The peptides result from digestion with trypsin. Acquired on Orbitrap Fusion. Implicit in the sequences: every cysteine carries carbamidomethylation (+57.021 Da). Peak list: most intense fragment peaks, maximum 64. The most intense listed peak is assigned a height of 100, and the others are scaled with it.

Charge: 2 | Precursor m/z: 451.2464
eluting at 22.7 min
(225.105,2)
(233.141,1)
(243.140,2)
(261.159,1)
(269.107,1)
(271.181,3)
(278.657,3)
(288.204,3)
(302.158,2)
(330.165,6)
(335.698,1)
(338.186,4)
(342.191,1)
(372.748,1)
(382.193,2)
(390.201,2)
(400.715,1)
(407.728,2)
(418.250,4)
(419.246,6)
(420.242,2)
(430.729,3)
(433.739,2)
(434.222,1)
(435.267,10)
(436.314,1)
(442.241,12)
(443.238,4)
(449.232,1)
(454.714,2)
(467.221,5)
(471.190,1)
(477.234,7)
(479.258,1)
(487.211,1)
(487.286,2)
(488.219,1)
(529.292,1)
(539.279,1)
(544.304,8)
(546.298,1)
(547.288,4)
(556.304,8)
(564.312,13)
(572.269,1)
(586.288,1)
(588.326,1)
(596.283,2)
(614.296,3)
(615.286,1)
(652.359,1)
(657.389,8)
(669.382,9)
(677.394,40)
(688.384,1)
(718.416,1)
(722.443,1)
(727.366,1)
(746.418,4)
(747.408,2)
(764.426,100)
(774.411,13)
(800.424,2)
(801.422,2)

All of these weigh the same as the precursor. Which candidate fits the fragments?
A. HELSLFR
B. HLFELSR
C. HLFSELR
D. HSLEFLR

The answer is D, HSLEFLR.

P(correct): 0.99
Ion assignments:
y2	288.204
y3	435.267
y4	564.312
y5	677.394
y6	764.426
b3	338.186
b4	467.221
b5	614.296
b6	727.366
y2-NH3	271.181
y3-NH3	418.250
y4-H2O	546.298
y4-NH3	547.288
y6-H2O	746.418
y6-NH3	747.408
b5-H2O	596.283
parent-H2O²⁺	442.241
internal FL	261.159
internal SLE	330.165
internal LEF	390.201
internal SLEF	477.234